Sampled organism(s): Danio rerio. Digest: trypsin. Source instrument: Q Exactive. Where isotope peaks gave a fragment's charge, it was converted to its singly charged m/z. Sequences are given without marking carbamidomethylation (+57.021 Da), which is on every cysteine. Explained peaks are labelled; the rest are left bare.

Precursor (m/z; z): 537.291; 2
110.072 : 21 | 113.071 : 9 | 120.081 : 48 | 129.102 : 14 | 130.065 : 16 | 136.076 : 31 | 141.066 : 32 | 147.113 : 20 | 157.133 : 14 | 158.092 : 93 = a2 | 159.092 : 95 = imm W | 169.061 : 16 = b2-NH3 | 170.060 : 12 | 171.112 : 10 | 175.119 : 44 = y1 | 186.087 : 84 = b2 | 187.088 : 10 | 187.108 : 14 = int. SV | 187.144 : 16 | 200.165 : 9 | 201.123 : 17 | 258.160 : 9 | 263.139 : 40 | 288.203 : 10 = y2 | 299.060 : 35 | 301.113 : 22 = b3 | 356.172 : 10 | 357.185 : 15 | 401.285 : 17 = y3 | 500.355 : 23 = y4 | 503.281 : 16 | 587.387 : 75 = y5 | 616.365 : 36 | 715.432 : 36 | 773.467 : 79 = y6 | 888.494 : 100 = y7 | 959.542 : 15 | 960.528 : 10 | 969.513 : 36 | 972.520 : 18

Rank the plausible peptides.
NADWSVLLR, probability 99%

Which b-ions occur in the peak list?
b2 and b3.

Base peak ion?
The signal at m/z 888.494 is annotated y7: the last 7 residues (DWSVLLR), charge 1+.